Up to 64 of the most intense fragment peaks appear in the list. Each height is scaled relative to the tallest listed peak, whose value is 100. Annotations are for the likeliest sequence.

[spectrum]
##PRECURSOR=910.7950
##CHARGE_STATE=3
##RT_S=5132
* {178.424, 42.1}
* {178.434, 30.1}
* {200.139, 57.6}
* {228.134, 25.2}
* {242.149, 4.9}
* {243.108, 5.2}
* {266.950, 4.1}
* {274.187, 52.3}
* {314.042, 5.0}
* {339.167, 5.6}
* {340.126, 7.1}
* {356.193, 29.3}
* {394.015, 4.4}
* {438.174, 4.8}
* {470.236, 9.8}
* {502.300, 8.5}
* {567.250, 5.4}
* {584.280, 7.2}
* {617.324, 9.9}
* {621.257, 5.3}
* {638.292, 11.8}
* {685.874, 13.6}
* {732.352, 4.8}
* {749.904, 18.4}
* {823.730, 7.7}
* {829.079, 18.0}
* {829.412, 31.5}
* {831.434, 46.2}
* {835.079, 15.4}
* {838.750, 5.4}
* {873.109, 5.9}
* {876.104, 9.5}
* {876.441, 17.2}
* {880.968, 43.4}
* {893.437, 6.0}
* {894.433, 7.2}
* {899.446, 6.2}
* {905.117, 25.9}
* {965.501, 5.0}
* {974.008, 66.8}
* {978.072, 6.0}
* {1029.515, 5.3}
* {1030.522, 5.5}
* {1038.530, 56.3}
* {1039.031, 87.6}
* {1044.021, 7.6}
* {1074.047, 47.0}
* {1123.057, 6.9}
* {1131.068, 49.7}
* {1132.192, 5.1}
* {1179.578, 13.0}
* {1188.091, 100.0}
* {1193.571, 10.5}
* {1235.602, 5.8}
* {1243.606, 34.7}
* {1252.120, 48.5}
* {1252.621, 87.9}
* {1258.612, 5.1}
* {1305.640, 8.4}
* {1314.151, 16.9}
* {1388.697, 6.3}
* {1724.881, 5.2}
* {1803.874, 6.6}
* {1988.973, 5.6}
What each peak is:
| m/z | ion |
|---|---|
| 274.187 | y2 |
| 502.300 | y4 |
| 617.324 | y5 |
| 732.352 | y6 |
| 685.874 | y12^2 |
| 749.904 | y13^2 |
| 831.434 | y14^2 |
| 880.968 | y15^2 |
| 974.008 | y16^2 |
| 1038.530 | y17^2 |
| 1074.047 | y18^2 |
| 1131.068 | y19^2 |
| 1188.091 | y20^2 |
| 1252.120 | y21^2 |
| 835.079 | y21^3 |
| 228.134 | b2 |
| 356.193 | b3 |
| 470.236 | b4 |
| 584.280 | b5 |
| 965.501 | y16-17^2 |
| 1029.515 | y17-18^2 |
| 1179.578 | y20-17^2 |
| 1243.606 | y21-17^2 |
| 339.167 | b3-17 |
| 567.250 | b5-17 |
| 638.292 | b6-17 |
| 200.139 | a2 |
| 905.117 | parent-17^3 |
| 242.149 | internal LQ |
| 243.108 | internal QN |
| 1039.031 | y17^2 M+1 |
| 1252.621 | y21^2 M+1 |
Sequence: NLQNNAEWVYQGAIRQIDDIDVR - near certain
Modifications: none
Chemical formula: C118H184N36O39
Monoisotopic mass: 2729.3521 Da
Share of listed intensity explained: 76%
Bonds covered: 14 of 22
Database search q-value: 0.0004
Source protein: Apolipoprotein B-100 (APOB, P04114)
Neutral mass: 2729.363 Da
Residues the ladder does not order: N1-L2, G12-I17, I20-D21, V22-R23

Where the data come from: Derived from Homo sapiens. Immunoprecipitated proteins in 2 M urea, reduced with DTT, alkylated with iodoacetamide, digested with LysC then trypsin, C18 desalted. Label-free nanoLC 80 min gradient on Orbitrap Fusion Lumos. Recorded for this sample: material: synovial fluid, immunoprecipitated; clinical group: rheumatoid arthritis. Enzymatic digestion was performed using trypsin. Instrument: Orbitrap Fusion Lumos (fragmentation by HCD).